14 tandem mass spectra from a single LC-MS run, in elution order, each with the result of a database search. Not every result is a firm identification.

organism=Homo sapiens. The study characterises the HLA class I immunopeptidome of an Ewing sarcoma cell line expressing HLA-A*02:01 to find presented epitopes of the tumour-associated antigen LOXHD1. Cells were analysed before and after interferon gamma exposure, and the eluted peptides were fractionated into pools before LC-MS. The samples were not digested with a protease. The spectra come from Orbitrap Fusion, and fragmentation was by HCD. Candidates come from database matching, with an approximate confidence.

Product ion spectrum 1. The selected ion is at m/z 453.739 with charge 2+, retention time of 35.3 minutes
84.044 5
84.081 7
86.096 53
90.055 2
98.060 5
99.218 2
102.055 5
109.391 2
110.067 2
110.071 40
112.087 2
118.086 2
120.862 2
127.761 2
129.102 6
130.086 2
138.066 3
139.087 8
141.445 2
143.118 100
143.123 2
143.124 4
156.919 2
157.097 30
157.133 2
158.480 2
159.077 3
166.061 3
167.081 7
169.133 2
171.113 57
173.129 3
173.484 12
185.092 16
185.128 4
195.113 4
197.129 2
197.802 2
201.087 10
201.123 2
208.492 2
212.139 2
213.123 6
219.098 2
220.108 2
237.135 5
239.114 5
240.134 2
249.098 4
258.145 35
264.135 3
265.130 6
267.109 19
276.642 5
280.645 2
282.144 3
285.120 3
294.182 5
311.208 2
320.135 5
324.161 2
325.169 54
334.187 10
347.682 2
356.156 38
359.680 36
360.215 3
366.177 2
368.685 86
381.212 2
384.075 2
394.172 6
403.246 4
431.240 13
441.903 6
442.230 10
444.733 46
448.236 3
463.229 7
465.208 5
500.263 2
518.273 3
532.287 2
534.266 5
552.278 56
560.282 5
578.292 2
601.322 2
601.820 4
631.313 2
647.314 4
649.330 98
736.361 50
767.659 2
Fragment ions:
a2 143.118
y6 649.330
y7^2+ 368.685
b2 171.113
y5 552.278
y6^2+ 325.169
imm(L/I) 86.096
y7 736.361
prec-18^2+ 444.733
imm(H) 110.071
y3 356.156
y7-18^2+ 359.680
b3 258.145
internal SP-28 157.097
internal HE 267.109
internal SP 185.092
internal PPVH 431.240
internal PVH 334.187
y2-18 201.087
internal PVHE 463.229
internal SP-18 167.081
imm(E) 102.055
internal VH 237.135
internal PPVHE 560.282
internal PPV 294.182
y5^2+ 276.642
internal HE-28 239.114
y5-18 534.266
imm(E-18) 84.044
internal HE-18 249.098
internal PP 195.113
internal SPP-18 264.135
internal LS-28 173.129
internal SPP 282.144
b3-18 240.134
internal PV-28 169.133
y1 90.055
y2 219.098
internal PV 197.129
internal LS 201.123
internal SPPV 381.212
internal VHE 366.177
Potential peptides:
1. GLSPPVHEA [99%]
PTMs: none
Calculated monoisotopic mass: 905.4607 Da
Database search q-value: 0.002
Species: Homo sapiens
Precursor neutral mass: 905.463 Da
Residues whose order the peaks leave open: G1-L2, P5-V6

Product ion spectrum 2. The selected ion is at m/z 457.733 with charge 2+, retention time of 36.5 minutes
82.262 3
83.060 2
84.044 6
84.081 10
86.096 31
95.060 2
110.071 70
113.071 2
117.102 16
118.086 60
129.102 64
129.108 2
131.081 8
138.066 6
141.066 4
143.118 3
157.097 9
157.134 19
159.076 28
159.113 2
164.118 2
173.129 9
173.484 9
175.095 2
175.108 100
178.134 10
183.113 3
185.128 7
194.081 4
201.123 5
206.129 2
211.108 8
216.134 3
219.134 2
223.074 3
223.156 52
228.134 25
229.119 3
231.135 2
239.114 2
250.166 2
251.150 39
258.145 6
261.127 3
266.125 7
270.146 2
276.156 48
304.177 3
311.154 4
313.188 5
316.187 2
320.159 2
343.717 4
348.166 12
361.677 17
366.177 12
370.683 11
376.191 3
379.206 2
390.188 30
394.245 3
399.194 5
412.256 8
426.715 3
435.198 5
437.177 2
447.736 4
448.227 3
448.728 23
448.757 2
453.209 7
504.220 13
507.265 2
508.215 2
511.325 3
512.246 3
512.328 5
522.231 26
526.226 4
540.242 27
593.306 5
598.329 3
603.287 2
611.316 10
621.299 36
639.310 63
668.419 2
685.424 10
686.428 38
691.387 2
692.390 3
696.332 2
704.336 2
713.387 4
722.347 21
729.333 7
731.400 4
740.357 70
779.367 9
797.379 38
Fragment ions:
y2 175.108
imm(H) 110.071
b7 740.357
b6 639.310
y1 118.086
a2 223.156
y3 276.156
b2 251.150
b8 797.379
b6-18 621.299
imm(L/I) 86.096
b8-18^2+ 390.188
internal TG 159.076
b5 540.242
b5-18 522.231
prec-18^2+ 448.728
b7-18 722.347
b7-18^2+ 361.677
b3-18 348.166
b3 366.177
b7^2+ 370.683
a6 611.316
y2-18 157.097
internal VT-28 173.129
b8-18 779.367
internal TG-28 131.081
b4 453.209
y3-18 258.145
b8^2+ 399.194
internal VT 201.123
b4-18 435.198
internal TG-18 141.066
b6-18^2+ 311.154
a5 512.246
internal ID 229.119
internal VT-18 183.113
b6^2+ 320.159
Potential peptides:
1. HIDSSVTGV [99%]
PTMs: none
Calculated monoisotopic mass: 913.4505 Da
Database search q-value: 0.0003
Species: Homo sapiens
Precursor neutral mass: 913.451 Da
Residues whose order the peaks leave open: H1-I2

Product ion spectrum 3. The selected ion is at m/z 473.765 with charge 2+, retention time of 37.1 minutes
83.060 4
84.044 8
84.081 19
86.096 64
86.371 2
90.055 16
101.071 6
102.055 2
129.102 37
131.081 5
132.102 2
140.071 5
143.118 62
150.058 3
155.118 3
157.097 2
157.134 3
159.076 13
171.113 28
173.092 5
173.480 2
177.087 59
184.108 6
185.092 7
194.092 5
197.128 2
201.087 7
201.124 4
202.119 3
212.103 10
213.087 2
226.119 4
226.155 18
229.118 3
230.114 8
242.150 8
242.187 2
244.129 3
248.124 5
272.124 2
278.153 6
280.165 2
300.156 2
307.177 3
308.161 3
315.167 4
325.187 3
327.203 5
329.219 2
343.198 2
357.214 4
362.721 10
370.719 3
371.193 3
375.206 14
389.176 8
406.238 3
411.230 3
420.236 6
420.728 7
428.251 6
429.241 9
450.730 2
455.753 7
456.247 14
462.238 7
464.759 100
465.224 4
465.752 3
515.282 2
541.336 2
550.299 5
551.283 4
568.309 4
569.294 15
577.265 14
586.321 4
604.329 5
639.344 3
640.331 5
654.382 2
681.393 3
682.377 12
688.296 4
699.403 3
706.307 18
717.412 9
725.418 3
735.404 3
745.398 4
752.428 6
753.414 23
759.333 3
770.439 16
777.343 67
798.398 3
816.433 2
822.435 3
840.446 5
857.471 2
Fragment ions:
prec-18^2+ 464.759
imm(L/I) 86.096
y2 177.087
b7-17 753.414
imm(K-17) 84.081
b7 770.439
y1 90.055
b5-17 569.294
y2-18 159.076
b6-17 682.377
b2-18 212.103
b8^2+ 429.241
y7 717.412
b2 230.114
imm(Q-17) 84.044
b8-17^2+ 420.728
internal KDIA 428.251
b7-18 752.428
b8-18^2+ 420.236
a1 101.071
b8-17 840.446
y3 248.124
y6 604.329
internal DI-28 201.124
b5-18 568.309
internal IKD 357.214
b5 586.321
internal KD 244.129
b6 699.403
b6-18 681.393
b3-18 325.187
internal DI 229.118
a2 202.119
b8 857.471
internal IK 242.187
b3 343.198
b2-17 213.087
internal DIA 300.156
Potential peptides:
1. QTIKDIASA [99%]
PTMs: none
Calculated monoisotopic mass: 945.5131 Da
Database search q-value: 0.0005
Species: Homo sapiens
Precursor neutral mass: 945.515 Da
Residues whose order the peaks leave open: Q1-T2, K4-D5
Likely also present: GLAEDSPKM, 2+, precursor 474.23. Ions: y1 150.058, b2 171.113, b3 242.150, y2 278.153, b4 371.193, y3 375.206, y4 462.238, y5 577.265, y6 706.307, y7 777.343, b8 798.398

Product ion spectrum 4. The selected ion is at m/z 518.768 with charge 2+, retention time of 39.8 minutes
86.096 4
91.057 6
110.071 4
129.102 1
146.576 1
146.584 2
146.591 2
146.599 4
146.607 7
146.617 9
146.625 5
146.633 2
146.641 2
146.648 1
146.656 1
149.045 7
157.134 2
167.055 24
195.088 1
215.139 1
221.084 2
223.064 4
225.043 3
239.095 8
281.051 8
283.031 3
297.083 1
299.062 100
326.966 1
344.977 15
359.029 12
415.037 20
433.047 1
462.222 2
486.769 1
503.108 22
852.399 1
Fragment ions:
imm(L/I) 86.096
imm(H) 110.071
a2 157.134
prec-64^2+ 486.769
y7 852.399
y2-64 215.139
Potential peptides:
1. ALGHLEHM(+15.99)L [60%]
2. other [40%]
Precursor neutral mass: 1035.521 Da

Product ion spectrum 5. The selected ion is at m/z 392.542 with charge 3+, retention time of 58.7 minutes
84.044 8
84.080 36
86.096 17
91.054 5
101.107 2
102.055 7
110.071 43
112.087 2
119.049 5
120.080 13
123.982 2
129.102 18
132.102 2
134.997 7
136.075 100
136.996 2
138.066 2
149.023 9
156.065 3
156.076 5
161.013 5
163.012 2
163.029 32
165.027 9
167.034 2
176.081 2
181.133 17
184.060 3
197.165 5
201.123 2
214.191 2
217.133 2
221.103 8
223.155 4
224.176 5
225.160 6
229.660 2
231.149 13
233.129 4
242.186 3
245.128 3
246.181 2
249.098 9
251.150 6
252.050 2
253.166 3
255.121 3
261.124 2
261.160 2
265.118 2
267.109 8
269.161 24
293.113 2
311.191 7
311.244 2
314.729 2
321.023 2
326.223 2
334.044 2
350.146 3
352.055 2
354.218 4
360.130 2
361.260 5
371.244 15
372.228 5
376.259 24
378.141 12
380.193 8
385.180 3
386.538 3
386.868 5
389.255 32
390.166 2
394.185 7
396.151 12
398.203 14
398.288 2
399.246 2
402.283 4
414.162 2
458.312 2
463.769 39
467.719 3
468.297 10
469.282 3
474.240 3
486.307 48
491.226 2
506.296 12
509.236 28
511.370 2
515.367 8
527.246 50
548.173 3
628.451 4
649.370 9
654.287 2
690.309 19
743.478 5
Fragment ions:
imm(Y) 136.075
y4 527.246
b4 486.307
imm(H) 110.071
imm(K-17) 84.080
b3 389.255
y4-18 509.236
y2 269.161
y5 690.309
imm(L/I) 86.096
b3-18 371.244
y3 398.203
imm(F) 120.080
internal EEH 396.151
internal EEH-18 378.141
b4-18 468.297
internal EH-18 249.098
b5 649.370
internal EH 267.109
y3-18 380.193
imm(E-18) 84.044
imm(E) 102.055
y6^2+ 394.185
y2-18 251.150
b2-17 225.160
b2-18 224.176
a3 361.260
b3-17 372.228
prec-17^3+ 386.868
internal PY-28 233.129
b2 242.186
b4-17 469.282
prec-18^3+ 386.538
internal FP 245.128
y4-18^2+ 255.121
y7^2+ 467.719
y6-18^2+ 385.180
y1 132.102
internal PY 261.124
internal LF 261.160
a4 458.312
a1 101.107
internal PYE 390.166
internal YE-28 265.118
a2 214.191
internal FP-28 217.133
internal YE 293.113
Potential peptides:
1. KLFPYEEHL [99%]
PTMs: none
Calculated monoisotopic mass: 1174.6023 Da
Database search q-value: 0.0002
Species: Homo sapiens
Precursor neutral mass: 1174.604 Da
Residues whose order the peaks leave open: K1-L2

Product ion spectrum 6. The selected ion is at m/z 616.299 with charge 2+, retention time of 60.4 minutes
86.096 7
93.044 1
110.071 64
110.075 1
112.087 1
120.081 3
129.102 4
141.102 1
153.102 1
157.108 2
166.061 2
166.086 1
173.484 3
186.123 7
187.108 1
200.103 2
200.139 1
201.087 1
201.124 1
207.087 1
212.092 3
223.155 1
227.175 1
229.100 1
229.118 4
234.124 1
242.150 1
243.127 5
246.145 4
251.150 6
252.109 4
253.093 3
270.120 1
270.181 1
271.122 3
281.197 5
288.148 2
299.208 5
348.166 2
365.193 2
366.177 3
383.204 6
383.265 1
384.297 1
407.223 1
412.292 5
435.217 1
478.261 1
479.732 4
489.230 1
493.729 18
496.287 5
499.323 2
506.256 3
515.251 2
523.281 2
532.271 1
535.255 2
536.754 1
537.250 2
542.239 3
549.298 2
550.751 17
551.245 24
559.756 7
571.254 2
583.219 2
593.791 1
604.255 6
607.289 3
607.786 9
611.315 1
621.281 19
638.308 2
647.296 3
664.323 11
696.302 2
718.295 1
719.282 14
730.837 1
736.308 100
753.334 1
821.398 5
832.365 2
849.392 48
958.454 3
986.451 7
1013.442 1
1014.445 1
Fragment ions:
b6 736.308
imm(H) 110.071
b7 849.392
b5 621.281
b8^2+ 493.729
b9^2+ 550.751
b6-17 719.282
prec-17^2+ 607.786
imm(L/I) 86.096
b8 986.451
internal LH 251.150
b5-17 604.255
y3 383.204
y4 496.287
a7 821.398
internal HN 252.109
y2-17 229.118
y2 246.145
y3-17 366.177
b4 506.256
b2-17 271.122
imm(F) 120.081
prec-18^2+ 607.289
a8 958.454
b9-17^2+ 542.239
y3-18 365.193
b7-17 832.365
b2 288.148
b3 435.217
y5 611.315
imm(R-17) 112.087
a4 478.261
internal LH-28 223.155
b6-18 718.295
a3 407.223
b4-17 489.230
Potential peptides:
1. RMFADDLHNL [99%]
PTMs: none
Calculated monoisotopic mass: 1230.5815 Da
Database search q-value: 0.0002
Species: Homo sapiens
Precursor neutral mass: 1230.583 Da
Residues whose order the peaks leave open: R1-M2

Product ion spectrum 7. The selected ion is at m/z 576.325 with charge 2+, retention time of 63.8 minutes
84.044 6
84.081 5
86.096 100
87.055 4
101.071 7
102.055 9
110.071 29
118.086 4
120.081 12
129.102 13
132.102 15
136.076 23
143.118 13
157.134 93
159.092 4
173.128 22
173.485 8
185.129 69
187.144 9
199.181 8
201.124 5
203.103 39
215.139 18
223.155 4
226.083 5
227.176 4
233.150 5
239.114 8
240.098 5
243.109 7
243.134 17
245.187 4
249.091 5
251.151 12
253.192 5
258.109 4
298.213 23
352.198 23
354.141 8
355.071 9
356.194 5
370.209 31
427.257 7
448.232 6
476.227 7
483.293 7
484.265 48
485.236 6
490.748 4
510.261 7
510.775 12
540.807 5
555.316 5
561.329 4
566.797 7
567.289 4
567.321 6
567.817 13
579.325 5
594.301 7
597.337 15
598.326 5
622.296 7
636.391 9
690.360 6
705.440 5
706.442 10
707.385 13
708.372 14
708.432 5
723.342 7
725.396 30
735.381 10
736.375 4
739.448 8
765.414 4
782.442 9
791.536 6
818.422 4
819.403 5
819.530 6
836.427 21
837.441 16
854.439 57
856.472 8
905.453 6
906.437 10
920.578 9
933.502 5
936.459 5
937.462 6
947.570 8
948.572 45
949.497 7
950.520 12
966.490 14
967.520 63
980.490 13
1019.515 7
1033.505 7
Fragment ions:
imm(L/I) 86.096
a2 157.134
b2 185.129
y8 967.520
y7 854.439
y8^2+ 484.265
y3 370.209
y6 725.396
imm(H) 110.071
y3-18 352.198
b3 298.213
y7-18 836.427
y2-18 215.139
internal LE 243.134
y5 597.337
y1 132.102
y6-17 708.372
y6-18 707.385
prec-17^2+ 567.817
internal LH 251.151
b9^2+ 510.775
b7 782.442
imm(E) 102.055
internal LL-28 199.181
internal HT 239.114
y4 483.293
internal QN 243.109
b4 427.257
imm(Q) 101.071
prec-18^2+ 567.321
imm(E-18) 84.044
internal LEQN 485.236
y2 233.150
b5 555.316
internal EQ-18 240.098
y9^2+ 540.807
internal QNL 356.194
y5-18 579.325
internal EQ 258.109
internal LH-28 223.155
b7-17 765.414
imm(N) 87.055
internal LL 227.176
Potential peptides:
1. ALLEQNLHTL [99%]
PTMs: none
Calculated monoisotopic mass: 1150.6346 Da
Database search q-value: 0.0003
Species: Homo sapiens
Precursor neutral mass: 1150.635 Da
Residues whose order the peaks leave open: none

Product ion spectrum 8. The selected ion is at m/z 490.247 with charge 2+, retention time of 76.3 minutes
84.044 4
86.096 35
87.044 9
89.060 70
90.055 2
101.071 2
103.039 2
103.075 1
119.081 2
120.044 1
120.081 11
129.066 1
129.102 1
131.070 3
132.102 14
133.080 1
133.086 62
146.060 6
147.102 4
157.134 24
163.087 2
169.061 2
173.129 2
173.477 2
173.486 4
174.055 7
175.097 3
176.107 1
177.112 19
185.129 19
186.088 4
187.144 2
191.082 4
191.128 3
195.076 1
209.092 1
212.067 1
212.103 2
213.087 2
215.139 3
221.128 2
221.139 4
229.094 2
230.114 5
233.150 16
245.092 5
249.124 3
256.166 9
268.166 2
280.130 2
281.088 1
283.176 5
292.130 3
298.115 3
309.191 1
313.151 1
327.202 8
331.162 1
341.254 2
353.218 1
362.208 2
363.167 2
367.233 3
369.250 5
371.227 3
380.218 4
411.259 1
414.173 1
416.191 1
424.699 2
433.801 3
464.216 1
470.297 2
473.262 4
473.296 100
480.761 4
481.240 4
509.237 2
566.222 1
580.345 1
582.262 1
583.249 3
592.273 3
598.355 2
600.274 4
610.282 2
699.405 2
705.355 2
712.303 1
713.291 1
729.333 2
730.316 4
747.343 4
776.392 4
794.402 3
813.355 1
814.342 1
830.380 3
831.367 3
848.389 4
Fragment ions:
imm(L/I) 86.096
y2 233.150
y1 132.102
imm(F) 120.081
b2 186.088
y3 380.218
b7-17 730.316
y7-18 776.392
b7 747.343
imm(Q-17) 84.044
b8 848.389
b6 600.274
prec-18^2+ 481.240
b8-17 831.367
y7 794.402
b8-18 830.380
b6-17 583.249
y2-18 215.139
imm(Q) 101.071
b2-17 169.061
y3-18 362.208
b7-18 729.333
b6-18 582.262
b4 414.173
Potential peptides:
1. GQNNSVFTL [99%]
PTMs: none
Calculated monoisotopic mass: 978.4771 Da
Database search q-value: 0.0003
Species: Homo sapiens
Precursor neutral mass: 978.479 Da
Residues whose order the peaks leave open: G1-Q2, S5-V6

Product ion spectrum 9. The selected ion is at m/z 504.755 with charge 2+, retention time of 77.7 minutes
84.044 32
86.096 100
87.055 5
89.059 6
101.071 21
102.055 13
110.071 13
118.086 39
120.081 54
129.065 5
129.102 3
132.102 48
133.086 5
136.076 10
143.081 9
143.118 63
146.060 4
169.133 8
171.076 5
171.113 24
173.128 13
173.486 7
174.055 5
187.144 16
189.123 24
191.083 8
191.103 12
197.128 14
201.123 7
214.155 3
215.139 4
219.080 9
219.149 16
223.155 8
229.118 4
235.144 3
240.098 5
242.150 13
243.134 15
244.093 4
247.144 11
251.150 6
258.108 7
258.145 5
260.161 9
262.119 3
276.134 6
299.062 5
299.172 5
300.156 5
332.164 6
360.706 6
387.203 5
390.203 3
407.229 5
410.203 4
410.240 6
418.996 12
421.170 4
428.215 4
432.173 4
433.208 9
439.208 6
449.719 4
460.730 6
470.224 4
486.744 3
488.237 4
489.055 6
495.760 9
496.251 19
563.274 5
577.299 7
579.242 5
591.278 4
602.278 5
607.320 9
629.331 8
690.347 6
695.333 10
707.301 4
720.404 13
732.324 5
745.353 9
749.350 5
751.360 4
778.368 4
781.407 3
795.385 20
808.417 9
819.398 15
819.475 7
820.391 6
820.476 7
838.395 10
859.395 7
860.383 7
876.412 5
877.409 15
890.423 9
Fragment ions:
imm(L/I) 86.096
a2 143.118
imm(F) 120.081
y1 132.102
imm(E-18) 84.044
b2 171.113
imm(Q) 101.071
y2-17 243.134
b8 877.409
imm(E) 102.055
y2-18 242.150
y7 838.395
y2 260.161
b8-18 859.395
b8-17 860.383
y7-18 820.391
b7 749.350
b3 258.145
b6 602.278
imm(N) 87.055
y3 407.229
b7-17 732.324
b5 488.237
b5-18 470.224
internal STEN 432.173
y6 751.360
y3-17 390.203
Potential peptides:
1. GLSTENFQI [99%]
PTMs: none
Calculated monoisotopic mass: 1007.4924 Da
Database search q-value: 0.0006
Species: Homo sapiens
Precursor neutral mass: 1007.495 Da
Residues whose order the peaks leave open: G1-L2, T4-E5

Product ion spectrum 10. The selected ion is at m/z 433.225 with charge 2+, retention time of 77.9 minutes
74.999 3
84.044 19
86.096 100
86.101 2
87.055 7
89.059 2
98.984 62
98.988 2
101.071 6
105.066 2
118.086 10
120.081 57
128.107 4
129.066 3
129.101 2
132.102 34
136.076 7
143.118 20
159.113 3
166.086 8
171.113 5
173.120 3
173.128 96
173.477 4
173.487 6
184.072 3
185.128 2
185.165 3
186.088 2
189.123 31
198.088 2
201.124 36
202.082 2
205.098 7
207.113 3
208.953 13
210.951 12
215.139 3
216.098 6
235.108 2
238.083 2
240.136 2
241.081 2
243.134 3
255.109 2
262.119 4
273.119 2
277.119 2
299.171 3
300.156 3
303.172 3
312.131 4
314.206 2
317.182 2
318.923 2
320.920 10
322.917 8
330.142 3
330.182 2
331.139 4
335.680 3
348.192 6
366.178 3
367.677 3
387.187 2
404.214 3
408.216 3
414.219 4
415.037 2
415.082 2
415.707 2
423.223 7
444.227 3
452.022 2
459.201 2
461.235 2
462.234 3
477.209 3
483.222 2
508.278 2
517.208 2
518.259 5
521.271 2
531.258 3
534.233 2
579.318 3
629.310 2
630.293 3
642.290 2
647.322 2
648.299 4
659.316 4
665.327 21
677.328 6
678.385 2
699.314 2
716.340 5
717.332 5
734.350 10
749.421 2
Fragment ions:
imm(L/I) 86.096
a2 173.128
imm(F) 120.081
b2 201.124
y1 132.102
y2 189.123
y7 665.327
imm(Q-17) 84.044
b8 734.350
internal FG 205.098
imm(Q) 101.071
b7 677.328
b3 348.192
internal SQ 216.098
y6 518.259
b8-18 716.340
y2-18 171.113
internal FGG 262.119
b7-18 659.316
y7-17 648.299
internal GGSQ 330.142
y4 404.214
y3-18 299.171
y3-17 300.156
b6-18 531.258
b5 462.234
internal GGS-18 184.072
b5-18 444.227
internal SQ-18 198.088
internal GGS 202.082
y3 317.182
internal GSQ 273.119
y4-17 387.187
internal QG 186.088
internal GSQ-18 255.109
y7-18 647.322
b3-18 330.182
y5 461.235
Potential peptides:
1. SLFGGSQGL [99%]
PTMs: none
Calculated monoisotopic mass: 864.4341 Da
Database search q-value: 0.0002
Species: Homo sapiens
Precursor neutral mass: 864.435 Da
Residues whose order the peaks leave open: S1-L2

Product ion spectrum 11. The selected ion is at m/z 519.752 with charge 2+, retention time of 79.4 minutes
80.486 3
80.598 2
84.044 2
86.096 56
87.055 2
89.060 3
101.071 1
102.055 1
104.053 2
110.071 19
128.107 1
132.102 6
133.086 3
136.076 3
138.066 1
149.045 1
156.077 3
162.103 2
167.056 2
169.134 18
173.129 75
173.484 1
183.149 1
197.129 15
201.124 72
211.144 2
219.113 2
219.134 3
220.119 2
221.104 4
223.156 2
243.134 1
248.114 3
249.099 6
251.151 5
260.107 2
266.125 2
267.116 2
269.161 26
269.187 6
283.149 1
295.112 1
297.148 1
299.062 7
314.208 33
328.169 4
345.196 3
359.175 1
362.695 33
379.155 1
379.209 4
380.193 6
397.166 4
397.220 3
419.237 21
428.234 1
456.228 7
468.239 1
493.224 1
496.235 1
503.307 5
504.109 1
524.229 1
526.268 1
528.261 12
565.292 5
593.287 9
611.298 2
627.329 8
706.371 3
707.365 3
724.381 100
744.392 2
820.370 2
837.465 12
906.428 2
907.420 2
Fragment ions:
y2-18 201.124
imm(L/I) 86.096
y1 132.102
imm(Y) 136.076
y2 219.134
imm(M) 104.053
b7 820.370
y7 744.392
a2 267.116
b2 295.112
internal PPPYA 526.268
Potential peptides:
1. YMPPPYASL [75%]
2. other [25%]
Precursor neutral mass: 1037.489 Da

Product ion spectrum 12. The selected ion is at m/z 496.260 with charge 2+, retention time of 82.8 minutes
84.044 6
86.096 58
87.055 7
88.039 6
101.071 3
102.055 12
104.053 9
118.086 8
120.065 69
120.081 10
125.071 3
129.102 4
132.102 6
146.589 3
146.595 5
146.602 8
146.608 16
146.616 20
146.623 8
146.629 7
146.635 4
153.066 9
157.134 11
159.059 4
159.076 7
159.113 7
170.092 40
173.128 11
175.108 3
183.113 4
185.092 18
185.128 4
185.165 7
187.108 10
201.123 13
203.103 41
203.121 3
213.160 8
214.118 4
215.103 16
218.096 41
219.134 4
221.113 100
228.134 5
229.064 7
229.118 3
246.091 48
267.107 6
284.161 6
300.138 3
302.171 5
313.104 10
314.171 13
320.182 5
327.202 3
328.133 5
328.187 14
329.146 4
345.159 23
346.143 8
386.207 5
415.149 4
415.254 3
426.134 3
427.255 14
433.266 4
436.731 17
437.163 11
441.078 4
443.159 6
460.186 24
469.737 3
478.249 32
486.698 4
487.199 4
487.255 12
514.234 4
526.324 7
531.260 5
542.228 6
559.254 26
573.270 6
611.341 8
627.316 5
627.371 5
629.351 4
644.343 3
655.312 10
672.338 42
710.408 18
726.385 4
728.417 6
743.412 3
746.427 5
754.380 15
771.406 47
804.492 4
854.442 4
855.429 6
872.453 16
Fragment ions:
y2 221.113
y1 120.065
imm(L/I) 86.096
b2 246.091
b7 771.406
b6 672.338
a2 218.096
y2-18 203.103
b5 559.254
b4 460.186
b3 345.159
b8 872.453
internal VD 215.103
b7-17 754.380
internal VDVL 427.255
internal DVL 328.187
internal VDV 314.171
internal VT 201.123
y1-18 102.055
prec-18^2+ 487.255
internal VT-28 173.128
internal VD-28 187.108
b6-17 655.312
imm(M) 104.053
internal MVD 346.143
internal VL 213.160
b2-17 229.064
internal VL-28 185.165
a1 87.055
y7-18 728.417
b8-17 855.429
b4-17 443.159
imm(D) 88.039
b5-17 542.228
y3 320.182
y7 746.427
b3-17 328.133
y3-18 302.171
a5 531.260
y6-18 629.351
internal VT-18 183.113
y4 433.266
b8-18 854.442
a6 644.343
y4-18 415.254
a7 743.412
Potential peptides:
1. NMVDVLVTT [99%]
PTMs: none
Calculated monoisotopic mass: 990.5056 Da
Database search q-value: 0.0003
Species: Homo sapiens
Precursor neutral mass: 990.505 Da
Residues whose order the peaks leave open: N1-M2

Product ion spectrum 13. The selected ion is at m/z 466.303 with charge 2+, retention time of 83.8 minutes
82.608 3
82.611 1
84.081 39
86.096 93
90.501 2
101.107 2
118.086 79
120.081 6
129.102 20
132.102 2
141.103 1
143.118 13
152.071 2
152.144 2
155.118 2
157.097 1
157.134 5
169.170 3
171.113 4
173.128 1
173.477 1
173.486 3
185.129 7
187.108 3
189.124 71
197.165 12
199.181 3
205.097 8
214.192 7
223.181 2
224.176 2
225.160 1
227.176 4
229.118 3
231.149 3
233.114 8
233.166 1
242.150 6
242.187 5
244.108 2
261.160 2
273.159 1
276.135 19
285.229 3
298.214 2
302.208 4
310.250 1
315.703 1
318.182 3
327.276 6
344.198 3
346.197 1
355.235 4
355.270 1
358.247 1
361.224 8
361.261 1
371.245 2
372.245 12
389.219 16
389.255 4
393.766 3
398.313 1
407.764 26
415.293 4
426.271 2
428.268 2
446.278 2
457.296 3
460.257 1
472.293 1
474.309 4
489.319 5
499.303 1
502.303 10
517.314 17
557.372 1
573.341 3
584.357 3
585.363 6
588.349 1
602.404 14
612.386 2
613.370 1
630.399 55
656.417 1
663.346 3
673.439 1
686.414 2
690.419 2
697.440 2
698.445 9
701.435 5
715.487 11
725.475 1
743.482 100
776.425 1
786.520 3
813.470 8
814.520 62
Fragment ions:
b7 743.482
imm(L/I) 86.096
y1 118.086
y2 189.124
b8 814.520
b6 630.399
imm(K-17) 84.081
b8^2+ 407.764
internal FGA 276.135
b5 517.314
internal IFGA 389.219
a6 602.404
b7^2+ 372.245
a7 715.487
internal FG 205.097
a2 214.192
internal AL 185.129
internal GAL 242.150
imm(F) 120.081
a5 489.319
b2 242.187
internal AL-28 157.134
y4 415.293
internal GALI 355.235
y3 302.208
internal LI 227.176
b3 389.255
y2-18 171.113
prec-18^2+ 457.296
internal LI-28 199.181
internal IFG 318.182
a8 786.520
b4 446.278
b6-18 612.386
y7 690.419
b2-18 224.176
internal ALI 298.214
b4-18 428.268
b3-18 371.245
internal IF 261.160
a1 101.107
b6-17 613.370
b2-17 225.160
b7-18 725.475
internal IF-28 233.166
b6^2+ 315.703
a3 361.261
b5-18 499.303
Potential peptides:
1. KIFGALIAV [99%]
PTMs: none
Calculated monoisotopic mass: 930.5902 Da
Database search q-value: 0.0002
Species: Homo sapiens
Precursor neutral mass: 930.591 Da
Residues whose order the peaks leave open: K1-I2

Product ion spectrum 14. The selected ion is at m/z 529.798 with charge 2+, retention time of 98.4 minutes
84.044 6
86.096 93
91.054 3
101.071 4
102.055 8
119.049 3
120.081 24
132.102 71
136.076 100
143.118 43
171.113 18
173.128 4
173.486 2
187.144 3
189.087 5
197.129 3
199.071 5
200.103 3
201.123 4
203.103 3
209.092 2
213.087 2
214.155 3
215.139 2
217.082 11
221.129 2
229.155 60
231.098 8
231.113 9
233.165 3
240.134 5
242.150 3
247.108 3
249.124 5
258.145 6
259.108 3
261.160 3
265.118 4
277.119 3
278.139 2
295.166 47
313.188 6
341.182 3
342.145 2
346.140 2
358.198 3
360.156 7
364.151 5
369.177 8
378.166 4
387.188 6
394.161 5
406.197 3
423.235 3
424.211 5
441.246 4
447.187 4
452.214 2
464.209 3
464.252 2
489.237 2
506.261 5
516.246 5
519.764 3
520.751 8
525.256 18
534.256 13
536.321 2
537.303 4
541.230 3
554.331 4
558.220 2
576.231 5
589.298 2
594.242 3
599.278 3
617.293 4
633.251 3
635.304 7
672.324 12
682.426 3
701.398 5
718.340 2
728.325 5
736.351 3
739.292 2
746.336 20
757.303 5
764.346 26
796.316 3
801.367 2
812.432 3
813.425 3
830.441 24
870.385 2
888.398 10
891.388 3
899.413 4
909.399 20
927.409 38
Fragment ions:
imm(L/I) 86.096
y1 132.102
y2 229.155
b7 830.441
imm(F) 120.081
imm(E) 102.055
imm(E-18) 84.044
b3 313.188
b6 701.398
b5 554.331
b4 441.246
b5-17 537.303
a1 101.071
b2 242.150
b4-18 423.235
b7-18 812.432
a2 214.155
y3 358.198
b5-18 536.321
Potential peptides:
1. QLAQIFEPL [99%]
PTMs: none
Calculated monoisotopic mass: 1057.5808 Da
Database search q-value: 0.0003
Species: Homo sapiens
Precursor neutral mass: 1057.581 Da
Residues whose order the peaks leave open: Q1-L2
Likely also present: GLSEFTEYL, 2+, precursor 529.76. Ions: b2 171.113, b3 258.145, y2 295.166, b4 387.188, y3 424.211, y4 525.256, b5 534.256, b6 635.304, y5 672.324, b7 764.346, y6 801.367, y7 888.398, b8 927.409